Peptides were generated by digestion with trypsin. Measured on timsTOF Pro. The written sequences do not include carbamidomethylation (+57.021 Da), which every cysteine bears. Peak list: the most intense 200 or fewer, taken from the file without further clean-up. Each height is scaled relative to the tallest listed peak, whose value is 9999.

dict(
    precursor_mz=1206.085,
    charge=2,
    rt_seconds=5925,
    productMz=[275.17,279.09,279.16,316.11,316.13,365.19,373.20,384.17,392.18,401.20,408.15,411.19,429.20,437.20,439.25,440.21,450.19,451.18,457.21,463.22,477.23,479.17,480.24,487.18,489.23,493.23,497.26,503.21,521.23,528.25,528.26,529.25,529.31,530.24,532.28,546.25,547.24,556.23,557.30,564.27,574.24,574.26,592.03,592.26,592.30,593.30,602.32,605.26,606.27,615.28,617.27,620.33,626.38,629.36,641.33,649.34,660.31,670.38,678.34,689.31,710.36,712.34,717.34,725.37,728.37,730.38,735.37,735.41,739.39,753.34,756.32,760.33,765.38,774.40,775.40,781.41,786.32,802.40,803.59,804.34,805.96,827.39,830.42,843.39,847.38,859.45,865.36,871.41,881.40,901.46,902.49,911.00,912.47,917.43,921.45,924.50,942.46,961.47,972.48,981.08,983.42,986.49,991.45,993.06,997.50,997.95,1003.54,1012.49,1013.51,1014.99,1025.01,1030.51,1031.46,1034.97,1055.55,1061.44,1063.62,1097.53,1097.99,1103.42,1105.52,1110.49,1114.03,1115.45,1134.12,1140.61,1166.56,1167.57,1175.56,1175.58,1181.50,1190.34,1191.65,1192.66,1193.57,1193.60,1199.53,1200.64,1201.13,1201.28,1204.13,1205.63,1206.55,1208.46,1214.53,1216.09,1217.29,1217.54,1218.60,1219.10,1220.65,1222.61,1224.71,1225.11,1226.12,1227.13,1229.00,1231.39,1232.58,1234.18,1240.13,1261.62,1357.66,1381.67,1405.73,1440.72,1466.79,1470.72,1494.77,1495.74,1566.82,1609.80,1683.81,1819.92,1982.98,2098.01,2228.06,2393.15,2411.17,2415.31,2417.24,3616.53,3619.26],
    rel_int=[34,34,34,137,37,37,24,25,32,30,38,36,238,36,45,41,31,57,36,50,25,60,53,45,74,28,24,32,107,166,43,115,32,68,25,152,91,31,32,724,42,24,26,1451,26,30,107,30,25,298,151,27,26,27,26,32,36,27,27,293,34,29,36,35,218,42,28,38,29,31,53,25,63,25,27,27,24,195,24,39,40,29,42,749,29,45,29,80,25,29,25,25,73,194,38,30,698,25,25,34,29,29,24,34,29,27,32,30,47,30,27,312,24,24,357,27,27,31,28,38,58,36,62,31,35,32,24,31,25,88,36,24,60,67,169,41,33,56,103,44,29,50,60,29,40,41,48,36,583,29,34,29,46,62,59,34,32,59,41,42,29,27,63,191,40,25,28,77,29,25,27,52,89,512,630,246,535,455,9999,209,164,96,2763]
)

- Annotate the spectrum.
  316.11,int. AED
365.19,y3
392.18,int. DLY
401.20,a4
411.19,b4-H2O
429.20,b4
479.17,int. AEDY
489.23,int. DYPI
528.25,y4
529.25,y4 iso1
564.27,a5
574.26,b5-H2O
592.26,b5
602.32,int. PIDLY
615.28,y5
689.31,b6
710.36,y6-H2O
728.37,y6
765.38,int. PIDLYY
774.40,a7
802.40,b7
843.39,y7
901.46,y15-H2O^2
917.43,b8
942.46,y8
1012.49,b9-H2O
1030.51,b9
1055.55,y9
1105.52,y18-NH3^2
1114.03,y18^2
1175.56,b10-H2O
1193.57,b10
1218.60,y10
1381.67,y11
1494.77,y12
1683.81,b14
1819.92,y15
1982.98,y16
2098.01,y17
2411.17,precursor

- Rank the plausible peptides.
  LAEDYPIDLYYLVDLSYSMK (99%)

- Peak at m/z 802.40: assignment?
  Ion b7 is the peak at m/z 802.40: the first 7 residues (LAEDYPI), charge 1+.

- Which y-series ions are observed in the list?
  y3, y4, y5, y6, y7, y8, y9, y10, y11, y12, y15, y16, y17 and y18.

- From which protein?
  Integrin beta (ITB1, C0HBK5, Salmo salar), residues 148 to 167.

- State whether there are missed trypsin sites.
  Missed cleavages: none.